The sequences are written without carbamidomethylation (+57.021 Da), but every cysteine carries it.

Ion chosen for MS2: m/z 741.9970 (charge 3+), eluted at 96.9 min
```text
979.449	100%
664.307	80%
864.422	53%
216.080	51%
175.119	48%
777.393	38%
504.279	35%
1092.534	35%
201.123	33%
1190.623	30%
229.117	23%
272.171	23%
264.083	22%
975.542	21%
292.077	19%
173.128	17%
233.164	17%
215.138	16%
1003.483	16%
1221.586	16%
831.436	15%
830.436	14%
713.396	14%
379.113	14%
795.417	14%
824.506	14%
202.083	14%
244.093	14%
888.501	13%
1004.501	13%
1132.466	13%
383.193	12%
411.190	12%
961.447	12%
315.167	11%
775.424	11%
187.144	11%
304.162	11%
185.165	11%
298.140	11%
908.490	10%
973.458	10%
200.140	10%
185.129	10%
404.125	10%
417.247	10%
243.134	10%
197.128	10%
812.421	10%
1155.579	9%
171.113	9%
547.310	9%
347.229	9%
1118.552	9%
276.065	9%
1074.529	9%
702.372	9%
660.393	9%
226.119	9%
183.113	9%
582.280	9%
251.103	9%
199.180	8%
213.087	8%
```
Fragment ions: 175.119 y1+ +R, 304.162 y2+ +E, 417.247 y3+ +I, 504.279 y4+ +S, 664.307 y5+ +C, 777.393 y6+ +I, 864.422 y7+ +S, 979.449 y8+ +D, 1092.534 y9+ +I, 1221.586 y10+ +E, 229.117 b2+ +VE, 1132.466 b10+, 961.447 y8-H2O+, 1074.529 y9-H2O+, 582.280 b6-H2O+, 201.123 a2+, 315.167 a3+, 215.138 int. EI-CO, 243.134 int. EI, 244.093 int. EN, 276.065 int. CD, 404.125 int. CDQ
Matches:
1. VENGSLCDQEIDSICSIER, high
Modifications: only the fixed ones
Formula: C88H146N26O37S2
Calculated mass: 2222.9784 Da
Precursor mass error: -4.1 ppm
From protein: Phosphatidylinositol 3,4,5-trisphosphate 3-phosphatase and dual-specificity protein phosphatase PTEN (Pten, O08586)
Location: 290-308
Organism: Mus musculus
Order not fixed by the main ion series: V1-E2, N3-Q9
Apparently also in the isolation window: CMSQSLDLSELAK/2 at m/z 741.35, with 292.077 b2+, 379.113 b3+, 547.310 y5+, 660.393 y6+, 775.424 y7+, 888.501 y8+, 1190.623 y11+

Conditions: organism=Mus musculus. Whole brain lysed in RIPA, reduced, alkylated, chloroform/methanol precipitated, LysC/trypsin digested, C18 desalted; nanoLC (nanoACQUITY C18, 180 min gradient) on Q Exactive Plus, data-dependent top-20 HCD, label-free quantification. The sample: material: whole brain; genotype: microglia-specific Grb2 knockout (Cx3cr1-Cre Grb2 fl/fl); health: hydrocephalus. Peptides were generated by digestion with trypsin. The spectra come from Q Exactive Plus, and fragmentation was by HCD.